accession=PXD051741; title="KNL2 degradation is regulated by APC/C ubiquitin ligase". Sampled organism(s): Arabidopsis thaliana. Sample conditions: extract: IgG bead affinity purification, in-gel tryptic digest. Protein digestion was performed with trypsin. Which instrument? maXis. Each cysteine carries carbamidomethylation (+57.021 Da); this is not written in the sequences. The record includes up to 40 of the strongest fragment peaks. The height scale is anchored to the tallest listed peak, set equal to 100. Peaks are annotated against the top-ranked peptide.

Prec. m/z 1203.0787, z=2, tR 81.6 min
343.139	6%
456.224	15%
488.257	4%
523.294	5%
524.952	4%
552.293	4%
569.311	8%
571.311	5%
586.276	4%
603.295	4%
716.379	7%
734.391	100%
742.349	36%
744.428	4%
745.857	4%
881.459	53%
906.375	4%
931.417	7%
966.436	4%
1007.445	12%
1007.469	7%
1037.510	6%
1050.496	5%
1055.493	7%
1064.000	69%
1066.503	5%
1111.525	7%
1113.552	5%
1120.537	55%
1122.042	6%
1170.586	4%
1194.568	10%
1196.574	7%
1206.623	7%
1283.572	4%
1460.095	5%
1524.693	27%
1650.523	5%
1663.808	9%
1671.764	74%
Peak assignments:
ion	m/z
y4	523.294
y6 +PN	734.391
y7 +F	881.459
y14	1663.808
b7	742.349
b14	1524.693
b15 +F	1671.764
b18^2 +PNM	1007.445
b19^2 +L	1064.000
b20^2 +L	1120.537
b5-H2O	552.293
b19-NH3^2	1055.493
b20-H2O^2	1111.525
precursor-NH3^2	1194.568
internal PNML	456.224
internal PNMLL	569.311
Putative peptide: AHTFLGDPAQEDEIFPNMLLF - probable, 90%
Modifications: none; Chemical formula: C111H161N25O33S; Precursor error: +0.8 ppm; Explained intensity: 80%; Cleavages seen: 7 of 20; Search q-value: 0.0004; Precursor neutral mass: 2404.143 Da; Specificity: one end was not made by the enzyme; Stretches of unproven order: A1-D7, P8-I14, P16-N17